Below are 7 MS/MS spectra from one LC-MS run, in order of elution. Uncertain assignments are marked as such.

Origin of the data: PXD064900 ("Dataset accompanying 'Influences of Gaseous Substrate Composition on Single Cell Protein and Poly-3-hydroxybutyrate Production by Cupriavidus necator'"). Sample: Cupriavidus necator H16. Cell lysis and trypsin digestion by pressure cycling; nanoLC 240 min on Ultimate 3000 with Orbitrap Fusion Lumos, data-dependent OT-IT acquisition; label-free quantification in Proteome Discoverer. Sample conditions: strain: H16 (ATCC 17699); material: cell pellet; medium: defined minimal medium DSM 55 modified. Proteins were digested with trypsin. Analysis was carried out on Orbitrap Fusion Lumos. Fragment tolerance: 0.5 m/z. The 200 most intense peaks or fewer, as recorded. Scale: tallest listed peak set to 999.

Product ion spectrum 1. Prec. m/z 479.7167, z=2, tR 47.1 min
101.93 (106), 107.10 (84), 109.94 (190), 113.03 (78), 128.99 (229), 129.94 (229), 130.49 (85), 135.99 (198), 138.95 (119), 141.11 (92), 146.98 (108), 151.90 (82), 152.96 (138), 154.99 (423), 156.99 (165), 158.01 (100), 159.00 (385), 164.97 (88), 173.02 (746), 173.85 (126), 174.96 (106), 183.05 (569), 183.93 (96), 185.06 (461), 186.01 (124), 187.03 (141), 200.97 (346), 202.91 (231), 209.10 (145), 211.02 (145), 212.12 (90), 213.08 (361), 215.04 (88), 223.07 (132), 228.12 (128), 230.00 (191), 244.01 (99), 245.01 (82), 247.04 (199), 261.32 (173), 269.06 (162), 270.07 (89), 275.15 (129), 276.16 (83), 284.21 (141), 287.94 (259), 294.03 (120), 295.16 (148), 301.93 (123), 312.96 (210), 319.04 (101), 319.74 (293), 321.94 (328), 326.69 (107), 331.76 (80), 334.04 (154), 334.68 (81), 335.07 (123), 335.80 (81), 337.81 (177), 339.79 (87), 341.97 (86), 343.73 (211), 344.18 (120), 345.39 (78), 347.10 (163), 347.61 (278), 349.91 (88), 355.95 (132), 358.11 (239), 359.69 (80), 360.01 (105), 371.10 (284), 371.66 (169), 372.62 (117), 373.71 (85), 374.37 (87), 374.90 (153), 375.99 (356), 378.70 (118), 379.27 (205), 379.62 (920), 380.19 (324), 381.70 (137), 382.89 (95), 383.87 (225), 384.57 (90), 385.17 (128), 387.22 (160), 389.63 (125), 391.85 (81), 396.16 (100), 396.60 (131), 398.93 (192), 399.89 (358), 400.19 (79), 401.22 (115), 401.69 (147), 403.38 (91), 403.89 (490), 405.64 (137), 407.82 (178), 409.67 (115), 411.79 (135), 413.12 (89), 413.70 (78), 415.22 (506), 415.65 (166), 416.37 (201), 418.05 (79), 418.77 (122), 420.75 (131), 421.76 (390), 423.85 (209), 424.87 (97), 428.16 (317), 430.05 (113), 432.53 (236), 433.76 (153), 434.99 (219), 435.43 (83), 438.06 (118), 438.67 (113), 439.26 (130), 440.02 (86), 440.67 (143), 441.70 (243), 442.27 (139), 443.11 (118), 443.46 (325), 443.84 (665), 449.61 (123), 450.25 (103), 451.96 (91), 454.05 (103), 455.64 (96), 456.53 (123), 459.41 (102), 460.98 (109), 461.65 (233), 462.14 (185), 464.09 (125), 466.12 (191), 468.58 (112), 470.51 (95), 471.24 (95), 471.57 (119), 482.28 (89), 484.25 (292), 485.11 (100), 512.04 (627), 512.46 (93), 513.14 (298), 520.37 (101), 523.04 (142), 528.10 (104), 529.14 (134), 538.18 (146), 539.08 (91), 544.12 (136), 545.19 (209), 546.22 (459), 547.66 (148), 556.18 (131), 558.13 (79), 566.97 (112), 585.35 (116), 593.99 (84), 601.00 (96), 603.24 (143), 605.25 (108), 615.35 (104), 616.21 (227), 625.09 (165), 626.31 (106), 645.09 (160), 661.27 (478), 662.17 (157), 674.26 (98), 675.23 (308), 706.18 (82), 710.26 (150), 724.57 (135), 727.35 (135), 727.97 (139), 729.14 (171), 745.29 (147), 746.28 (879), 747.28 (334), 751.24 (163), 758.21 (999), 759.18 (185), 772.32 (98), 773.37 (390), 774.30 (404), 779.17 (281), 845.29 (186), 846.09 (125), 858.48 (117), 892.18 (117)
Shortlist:
- EAPNYHID: high
Explained peaks: a1 101.93, imm(H) 109.94, imm(Y) 135.99, a2 173.02, b2-H2O 183.05, b2 200.97, y2 247.04, y6^2 379.62, y7^2 415.22, b5-NH3 558.13, y5 661.27, y5 13C 662.17, y6 758.21, y6 13C 759.18

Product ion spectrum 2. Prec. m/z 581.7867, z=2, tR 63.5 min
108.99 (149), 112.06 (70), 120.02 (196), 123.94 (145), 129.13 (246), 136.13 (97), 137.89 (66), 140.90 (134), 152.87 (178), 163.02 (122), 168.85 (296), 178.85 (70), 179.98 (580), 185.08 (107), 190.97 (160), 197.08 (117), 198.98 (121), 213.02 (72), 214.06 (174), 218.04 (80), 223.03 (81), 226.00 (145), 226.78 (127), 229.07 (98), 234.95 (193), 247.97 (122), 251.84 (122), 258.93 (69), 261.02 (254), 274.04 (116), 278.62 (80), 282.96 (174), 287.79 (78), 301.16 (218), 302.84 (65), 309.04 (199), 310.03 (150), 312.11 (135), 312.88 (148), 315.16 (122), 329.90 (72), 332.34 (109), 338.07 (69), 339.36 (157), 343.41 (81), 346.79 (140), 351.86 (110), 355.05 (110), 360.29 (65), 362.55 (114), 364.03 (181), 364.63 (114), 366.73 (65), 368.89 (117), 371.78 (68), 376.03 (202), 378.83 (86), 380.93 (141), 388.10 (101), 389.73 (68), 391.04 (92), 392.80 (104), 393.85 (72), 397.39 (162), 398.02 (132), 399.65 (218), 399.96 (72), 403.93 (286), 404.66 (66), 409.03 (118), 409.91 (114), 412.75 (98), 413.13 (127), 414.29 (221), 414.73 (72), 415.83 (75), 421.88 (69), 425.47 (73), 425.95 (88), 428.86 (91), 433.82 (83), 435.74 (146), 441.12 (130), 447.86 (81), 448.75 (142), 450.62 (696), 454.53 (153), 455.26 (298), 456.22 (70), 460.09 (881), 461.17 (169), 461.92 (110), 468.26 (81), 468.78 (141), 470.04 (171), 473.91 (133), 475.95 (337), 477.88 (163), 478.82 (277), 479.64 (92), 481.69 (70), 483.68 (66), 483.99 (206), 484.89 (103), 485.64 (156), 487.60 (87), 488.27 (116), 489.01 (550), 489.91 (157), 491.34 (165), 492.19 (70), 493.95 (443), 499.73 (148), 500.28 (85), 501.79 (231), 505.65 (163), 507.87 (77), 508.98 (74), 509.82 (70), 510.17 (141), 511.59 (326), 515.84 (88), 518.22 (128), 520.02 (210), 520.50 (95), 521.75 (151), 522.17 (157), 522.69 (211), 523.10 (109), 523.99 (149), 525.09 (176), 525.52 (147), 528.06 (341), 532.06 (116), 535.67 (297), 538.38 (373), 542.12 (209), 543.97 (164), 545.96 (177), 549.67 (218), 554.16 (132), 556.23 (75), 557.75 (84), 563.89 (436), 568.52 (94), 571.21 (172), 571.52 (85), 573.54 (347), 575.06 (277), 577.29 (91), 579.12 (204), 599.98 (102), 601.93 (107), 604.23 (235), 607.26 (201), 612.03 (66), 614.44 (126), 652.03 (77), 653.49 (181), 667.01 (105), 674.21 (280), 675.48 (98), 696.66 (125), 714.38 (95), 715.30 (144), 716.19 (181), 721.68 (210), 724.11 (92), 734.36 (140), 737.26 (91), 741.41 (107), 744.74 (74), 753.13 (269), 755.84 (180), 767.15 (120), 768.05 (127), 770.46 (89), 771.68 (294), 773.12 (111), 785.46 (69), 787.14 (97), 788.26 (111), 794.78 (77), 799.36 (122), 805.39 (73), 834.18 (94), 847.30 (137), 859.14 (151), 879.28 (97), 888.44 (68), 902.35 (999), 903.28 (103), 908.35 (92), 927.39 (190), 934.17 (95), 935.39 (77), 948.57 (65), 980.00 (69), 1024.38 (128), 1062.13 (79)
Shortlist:
- LM[+15.9949]DIVDPTDK: low
Explained peaks: b2 261.02, b3 376.03, y4 460.09, b4 489.01, b4 13C 489.91, parent-NH3^2 573.54, y5 575.06, y6 674.21, y8 902.35, y8 13C 903.28

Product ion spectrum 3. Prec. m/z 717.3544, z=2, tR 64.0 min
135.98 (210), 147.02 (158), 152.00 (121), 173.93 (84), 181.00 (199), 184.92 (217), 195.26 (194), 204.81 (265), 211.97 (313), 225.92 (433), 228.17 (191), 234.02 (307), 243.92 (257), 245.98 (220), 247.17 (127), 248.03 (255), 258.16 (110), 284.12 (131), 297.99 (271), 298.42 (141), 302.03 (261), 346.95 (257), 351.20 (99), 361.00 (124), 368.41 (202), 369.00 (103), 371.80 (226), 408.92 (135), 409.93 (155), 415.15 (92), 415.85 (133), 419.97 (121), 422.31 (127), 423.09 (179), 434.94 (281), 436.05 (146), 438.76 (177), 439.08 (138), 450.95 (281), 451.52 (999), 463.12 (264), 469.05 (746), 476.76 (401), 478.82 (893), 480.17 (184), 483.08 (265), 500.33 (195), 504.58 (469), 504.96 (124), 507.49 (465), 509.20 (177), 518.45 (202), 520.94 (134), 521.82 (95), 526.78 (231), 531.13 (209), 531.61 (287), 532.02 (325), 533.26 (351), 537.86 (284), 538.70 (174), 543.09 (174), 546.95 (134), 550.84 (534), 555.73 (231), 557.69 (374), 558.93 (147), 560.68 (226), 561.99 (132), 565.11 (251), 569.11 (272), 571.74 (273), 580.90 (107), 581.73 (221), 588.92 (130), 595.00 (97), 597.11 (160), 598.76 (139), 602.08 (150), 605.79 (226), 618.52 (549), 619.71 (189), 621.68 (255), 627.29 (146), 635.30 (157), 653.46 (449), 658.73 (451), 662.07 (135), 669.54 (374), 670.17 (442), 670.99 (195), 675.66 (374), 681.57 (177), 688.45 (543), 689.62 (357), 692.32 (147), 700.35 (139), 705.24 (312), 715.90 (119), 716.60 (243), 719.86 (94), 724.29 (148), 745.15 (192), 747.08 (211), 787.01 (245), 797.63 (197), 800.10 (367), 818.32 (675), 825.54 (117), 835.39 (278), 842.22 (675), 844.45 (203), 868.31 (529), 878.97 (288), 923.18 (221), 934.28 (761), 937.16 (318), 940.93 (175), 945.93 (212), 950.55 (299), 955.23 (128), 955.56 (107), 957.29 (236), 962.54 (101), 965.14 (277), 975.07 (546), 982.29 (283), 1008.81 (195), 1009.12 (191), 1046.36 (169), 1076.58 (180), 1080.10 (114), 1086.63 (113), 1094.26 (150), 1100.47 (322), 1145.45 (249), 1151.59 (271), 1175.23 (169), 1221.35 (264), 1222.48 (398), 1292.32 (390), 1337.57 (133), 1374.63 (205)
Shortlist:
- PNEQFLATQETR: very low
Explained peaks: b2 211.97, b4 469.05, y4 533.26, y6 705.24, b7 800.10, y7 818.32, y10 1222.48

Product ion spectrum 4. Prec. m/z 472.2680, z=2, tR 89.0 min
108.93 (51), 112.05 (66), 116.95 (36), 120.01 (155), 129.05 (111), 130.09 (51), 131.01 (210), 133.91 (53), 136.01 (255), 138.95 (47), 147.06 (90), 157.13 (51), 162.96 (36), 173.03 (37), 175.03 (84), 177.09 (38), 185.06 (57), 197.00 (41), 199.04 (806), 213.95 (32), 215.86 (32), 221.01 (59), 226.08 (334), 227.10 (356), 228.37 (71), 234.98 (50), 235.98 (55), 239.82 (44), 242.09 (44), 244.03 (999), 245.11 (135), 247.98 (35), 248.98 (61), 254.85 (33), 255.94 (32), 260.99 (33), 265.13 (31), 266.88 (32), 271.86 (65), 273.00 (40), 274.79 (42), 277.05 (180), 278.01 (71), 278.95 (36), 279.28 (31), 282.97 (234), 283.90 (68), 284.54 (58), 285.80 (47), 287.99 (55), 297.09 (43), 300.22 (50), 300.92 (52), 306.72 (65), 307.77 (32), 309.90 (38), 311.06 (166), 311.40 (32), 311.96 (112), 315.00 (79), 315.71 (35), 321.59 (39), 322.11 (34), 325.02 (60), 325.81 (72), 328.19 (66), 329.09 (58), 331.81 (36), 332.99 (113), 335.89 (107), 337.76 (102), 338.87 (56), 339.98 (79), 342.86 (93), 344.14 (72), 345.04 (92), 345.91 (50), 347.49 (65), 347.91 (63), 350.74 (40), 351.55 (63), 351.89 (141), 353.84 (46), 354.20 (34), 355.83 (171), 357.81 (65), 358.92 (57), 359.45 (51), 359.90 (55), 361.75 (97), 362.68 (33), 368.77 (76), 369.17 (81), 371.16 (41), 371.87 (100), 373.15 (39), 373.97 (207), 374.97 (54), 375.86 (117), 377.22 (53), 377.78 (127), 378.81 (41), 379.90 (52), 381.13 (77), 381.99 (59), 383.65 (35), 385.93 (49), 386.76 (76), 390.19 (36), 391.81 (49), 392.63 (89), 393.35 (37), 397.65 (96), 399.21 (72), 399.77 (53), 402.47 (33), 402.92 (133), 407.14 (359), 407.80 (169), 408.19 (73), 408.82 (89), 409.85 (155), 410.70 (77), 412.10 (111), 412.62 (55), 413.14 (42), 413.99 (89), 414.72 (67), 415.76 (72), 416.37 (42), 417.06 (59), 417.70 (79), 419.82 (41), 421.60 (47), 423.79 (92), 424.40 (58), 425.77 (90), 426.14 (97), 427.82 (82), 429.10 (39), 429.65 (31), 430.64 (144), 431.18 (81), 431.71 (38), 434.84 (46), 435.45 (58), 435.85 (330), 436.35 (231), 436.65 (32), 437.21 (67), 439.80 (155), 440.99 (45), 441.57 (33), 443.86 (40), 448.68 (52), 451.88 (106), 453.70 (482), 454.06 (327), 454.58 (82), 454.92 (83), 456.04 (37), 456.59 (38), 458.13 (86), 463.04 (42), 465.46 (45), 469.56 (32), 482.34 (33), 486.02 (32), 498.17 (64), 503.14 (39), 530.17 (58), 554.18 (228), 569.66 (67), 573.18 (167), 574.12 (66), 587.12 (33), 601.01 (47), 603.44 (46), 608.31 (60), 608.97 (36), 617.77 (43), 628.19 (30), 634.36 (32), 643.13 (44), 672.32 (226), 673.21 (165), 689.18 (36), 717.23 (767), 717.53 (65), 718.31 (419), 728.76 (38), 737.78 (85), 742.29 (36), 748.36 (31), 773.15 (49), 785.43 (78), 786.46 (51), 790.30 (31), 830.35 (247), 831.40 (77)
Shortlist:
- IIYFYPK: high
Explained peaks: imm(F) 120.01, y1-H2O 129.05, imm(Y) 136.01, y1 147.06, a2 199.04, y2-H2O 226.08, b2 227.10, y2 244.03, y3 407.14, y4 554.18, y5 717.23, y6 830.35, y6 13C 831.40

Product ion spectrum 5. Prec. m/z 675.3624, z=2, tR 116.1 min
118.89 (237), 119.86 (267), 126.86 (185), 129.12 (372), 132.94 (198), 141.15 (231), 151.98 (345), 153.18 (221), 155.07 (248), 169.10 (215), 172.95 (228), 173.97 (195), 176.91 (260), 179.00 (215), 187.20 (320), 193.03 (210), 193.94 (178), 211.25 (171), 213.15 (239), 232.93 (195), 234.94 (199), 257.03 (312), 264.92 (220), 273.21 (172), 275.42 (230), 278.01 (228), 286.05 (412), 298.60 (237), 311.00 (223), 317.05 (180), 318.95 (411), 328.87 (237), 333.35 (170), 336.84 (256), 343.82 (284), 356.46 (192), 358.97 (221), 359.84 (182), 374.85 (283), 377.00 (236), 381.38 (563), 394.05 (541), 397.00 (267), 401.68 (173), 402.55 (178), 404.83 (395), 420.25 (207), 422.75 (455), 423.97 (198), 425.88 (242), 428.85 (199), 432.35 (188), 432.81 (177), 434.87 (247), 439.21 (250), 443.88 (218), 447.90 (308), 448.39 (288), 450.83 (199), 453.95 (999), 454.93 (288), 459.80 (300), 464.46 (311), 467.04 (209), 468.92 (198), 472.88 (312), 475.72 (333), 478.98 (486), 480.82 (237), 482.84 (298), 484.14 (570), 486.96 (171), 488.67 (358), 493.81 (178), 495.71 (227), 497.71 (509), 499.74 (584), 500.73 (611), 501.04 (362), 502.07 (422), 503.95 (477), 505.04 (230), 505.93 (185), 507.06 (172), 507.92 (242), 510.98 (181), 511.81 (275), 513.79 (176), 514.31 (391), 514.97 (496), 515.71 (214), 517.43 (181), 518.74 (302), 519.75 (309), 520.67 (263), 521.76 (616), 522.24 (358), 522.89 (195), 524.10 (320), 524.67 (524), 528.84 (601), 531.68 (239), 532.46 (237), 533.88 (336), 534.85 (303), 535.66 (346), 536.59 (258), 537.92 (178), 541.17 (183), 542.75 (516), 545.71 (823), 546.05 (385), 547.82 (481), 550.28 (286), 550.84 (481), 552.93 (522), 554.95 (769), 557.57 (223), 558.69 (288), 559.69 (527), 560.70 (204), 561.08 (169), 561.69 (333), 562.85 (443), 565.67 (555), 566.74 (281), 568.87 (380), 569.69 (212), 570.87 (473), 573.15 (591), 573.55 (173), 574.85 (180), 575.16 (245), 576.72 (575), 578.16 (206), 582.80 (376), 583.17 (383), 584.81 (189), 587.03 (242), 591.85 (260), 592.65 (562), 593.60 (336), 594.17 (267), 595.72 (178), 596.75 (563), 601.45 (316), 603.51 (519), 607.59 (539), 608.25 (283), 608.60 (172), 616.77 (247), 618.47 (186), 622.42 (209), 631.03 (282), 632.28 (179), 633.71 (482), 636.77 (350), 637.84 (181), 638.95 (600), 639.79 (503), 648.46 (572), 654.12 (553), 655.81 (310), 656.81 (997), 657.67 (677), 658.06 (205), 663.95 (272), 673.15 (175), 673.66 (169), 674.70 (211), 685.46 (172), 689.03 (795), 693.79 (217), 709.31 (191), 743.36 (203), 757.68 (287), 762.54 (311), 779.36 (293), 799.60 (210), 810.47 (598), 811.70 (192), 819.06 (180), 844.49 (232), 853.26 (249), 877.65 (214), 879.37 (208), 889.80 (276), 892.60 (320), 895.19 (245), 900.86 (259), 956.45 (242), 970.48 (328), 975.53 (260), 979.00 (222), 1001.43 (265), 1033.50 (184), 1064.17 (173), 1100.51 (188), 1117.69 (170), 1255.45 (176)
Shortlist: not identified

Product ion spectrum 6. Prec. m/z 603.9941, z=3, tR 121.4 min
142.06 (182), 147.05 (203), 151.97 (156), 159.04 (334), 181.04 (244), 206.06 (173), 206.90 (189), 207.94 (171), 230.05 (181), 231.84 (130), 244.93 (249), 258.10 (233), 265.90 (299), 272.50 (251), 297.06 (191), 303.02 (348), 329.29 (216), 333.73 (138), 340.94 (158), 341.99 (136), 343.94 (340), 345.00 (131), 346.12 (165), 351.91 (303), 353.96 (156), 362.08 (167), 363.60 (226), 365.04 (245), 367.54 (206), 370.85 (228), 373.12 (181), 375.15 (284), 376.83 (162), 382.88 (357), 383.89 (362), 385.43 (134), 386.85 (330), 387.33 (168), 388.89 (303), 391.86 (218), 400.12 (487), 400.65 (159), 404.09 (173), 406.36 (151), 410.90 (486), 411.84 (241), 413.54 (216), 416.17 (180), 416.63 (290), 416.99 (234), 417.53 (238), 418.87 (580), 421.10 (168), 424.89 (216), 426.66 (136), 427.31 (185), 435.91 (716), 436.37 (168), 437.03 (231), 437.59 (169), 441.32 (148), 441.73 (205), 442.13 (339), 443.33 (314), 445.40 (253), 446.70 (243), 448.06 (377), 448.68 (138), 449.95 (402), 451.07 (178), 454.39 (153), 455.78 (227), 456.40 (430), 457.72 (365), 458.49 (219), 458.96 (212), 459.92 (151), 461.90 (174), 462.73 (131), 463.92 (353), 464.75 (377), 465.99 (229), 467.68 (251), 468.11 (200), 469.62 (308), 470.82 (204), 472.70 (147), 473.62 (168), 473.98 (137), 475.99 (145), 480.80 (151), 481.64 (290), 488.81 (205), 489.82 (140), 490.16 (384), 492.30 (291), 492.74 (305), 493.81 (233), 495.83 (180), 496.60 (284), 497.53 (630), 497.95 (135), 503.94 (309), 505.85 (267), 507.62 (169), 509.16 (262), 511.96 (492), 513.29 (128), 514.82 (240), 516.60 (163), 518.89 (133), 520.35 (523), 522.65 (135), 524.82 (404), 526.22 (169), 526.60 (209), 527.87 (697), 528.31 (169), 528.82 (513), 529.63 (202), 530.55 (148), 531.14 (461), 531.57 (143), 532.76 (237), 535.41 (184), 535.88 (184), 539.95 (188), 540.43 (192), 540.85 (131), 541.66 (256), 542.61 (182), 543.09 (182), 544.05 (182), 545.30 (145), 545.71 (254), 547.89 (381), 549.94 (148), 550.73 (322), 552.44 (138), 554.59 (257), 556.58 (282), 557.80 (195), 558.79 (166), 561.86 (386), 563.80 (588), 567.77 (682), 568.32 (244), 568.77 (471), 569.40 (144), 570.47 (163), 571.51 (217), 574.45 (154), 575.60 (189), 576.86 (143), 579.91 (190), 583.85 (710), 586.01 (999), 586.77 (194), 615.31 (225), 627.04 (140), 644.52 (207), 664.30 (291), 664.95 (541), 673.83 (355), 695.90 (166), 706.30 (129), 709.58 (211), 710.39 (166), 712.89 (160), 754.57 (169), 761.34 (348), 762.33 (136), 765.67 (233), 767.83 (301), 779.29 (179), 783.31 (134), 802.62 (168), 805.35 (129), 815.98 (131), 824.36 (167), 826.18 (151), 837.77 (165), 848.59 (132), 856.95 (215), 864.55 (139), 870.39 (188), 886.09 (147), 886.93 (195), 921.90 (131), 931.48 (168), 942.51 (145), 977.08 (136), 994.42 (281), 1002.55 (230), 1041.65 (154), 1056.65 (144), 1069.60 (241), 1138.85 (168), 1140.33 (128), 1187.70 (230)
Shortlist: not identified

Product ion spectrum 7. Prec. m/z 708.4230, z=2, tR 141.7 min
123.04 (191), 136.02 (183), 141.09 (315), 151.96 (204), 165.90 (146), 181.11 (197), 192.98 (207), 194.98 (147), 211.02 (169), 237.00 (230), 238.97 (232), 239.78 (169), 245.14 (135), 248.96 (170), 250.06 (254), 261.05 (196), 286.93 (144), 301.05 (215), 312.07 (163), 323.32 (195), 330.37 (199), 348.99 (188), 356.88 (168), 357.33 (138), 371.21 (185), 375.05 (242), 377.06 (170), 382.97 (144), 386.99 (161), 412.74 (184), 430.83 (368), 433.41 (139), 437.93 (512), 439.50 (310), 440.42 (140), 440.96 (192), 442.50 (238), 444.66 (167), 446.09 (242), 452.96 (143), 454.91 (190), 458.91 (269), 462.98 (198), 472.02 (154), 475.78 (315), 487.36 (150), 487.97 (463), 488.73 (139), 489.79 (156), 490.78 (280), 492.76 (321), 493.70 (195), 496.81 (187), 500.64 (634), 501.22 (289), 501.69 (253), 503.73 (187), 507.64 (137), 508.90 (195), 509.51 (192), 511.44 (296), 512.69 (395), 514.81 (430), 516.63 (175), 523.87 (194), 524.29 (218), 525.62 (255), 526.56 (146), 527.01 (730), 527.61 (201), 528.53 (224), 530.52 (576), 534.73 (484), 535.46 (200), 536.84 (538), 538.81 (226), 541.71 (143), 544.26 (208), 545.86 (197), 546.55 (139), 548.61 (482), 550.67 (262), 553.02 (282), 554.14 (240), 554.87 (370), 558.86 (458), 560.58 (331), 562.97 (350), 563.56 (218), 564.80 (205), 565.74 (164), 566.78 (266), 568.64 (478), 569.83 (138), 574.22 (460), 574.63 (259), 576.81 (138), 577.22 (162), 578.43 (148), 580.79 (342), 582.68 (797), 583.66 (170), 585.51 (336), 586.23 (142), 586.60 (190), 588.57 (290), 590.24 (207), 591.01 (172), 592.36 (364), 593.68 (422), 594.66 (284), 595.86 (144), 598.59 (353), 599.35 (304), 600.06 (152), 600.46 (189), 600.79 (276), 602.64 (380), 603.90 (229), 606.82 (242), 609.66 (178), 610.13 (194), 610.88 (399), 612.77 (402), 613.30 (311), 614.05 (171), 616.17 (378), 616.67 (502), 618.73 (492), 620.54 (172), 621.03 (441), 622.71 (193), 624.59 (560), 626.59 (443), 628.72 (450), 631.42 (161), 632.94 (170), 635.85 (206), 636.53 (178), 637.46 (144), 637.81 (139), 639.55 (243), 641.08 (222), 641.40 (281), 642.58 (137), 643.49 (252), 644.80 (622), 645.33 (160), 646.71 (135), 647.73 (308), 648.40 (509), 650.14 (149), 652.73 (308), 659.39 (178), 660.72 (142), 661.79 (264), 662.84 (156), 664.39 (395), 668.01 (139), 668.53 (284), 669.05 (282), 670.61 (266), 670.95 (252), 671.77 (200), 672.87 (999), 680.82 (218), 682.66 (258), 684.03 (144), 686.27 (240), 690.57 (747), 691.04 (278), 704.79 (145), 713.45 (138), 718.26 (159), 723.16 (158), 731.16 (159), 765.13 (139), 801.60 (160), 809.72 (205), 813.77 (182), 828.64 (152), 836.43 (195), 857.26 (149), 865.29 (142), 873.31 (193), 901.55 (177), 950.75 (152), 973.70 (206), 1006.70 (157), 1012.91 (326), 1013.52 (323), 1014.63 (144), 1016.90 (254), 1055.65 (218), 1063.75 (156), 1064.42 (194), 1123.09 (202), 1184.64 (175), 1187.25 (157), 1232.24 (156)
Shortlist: no confident match